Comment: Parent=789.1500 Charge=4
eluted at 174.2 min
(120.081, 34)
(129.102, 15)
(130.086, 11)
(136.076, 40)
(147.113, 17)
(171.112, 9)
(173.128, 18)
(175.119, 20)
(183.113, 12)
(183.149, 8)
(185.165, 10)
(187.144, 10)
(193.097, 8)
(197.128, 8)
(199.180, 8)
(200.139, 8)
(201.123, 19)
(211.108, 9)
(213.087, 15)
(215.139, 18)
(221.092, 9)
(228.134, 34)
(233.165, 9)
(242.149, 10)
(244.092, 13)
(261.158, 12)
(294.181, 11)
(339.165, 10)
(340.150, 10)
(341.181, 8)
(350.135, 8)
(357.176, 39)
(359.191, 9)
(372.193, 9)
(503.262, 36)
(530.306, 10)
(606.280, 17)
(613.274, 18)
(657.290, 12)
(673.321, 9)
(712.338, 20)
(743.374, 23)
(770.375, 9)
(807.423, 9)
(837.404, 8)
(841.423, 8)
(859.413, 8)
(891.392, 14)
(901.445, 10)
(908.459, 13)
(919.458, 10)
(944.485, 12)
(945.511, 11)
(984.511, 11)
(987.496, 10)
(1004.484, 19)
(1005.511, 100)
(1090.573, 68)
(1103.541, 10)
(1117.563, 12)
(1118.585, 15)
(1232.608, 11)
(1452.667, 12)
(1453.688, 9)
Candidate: LNELGYEVLPHPPYSPDLLPTNYHVFK via the M+1 peak
P(correct): 90%
Modifications: none
Source protein: Histone-lysine N-methyltransferase SETMAR (SETMAR, Q53H47)
Location: 602-628
Taxon: Homo sapiens
Annotation: y1 = 147.113, y2 = 294.181, y3^2 = 197.128, y4 = 530.306, y7 = 908.459, y8 = 1005.511, y8^2 = 503.262, y16^2 = 944.485, b2 = 228.134, b3 = 357.176, y1-18 = 129.102, y1-17 = 130.086, y8-18 = 987.496, b2-17 = 211.108, b3-18 = 339.165, b3-17 = 340.150, b6-17 = 673.321, a2 = 200.139, internal LG = 171.112, internal GY-28 = 193.097, internal PD = 213.087, internal GY = 221.092, internal NE = 244.092, internal GYE = 350.135, internal PTNYH = 613.274, internal PPYSPD = 657.290, internal PTNYHV = 712.338, immonium F = 120.081, immonium Y = 136.076

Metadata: The sample is from Homo sapiens. Sample conditions: run type: fraction series; strain: HEK293; material: cells; dose: 250 µg peptide; fraction: 04. Proteins were cut into peptides with trypsin. The experiment used HCD for fragmentation.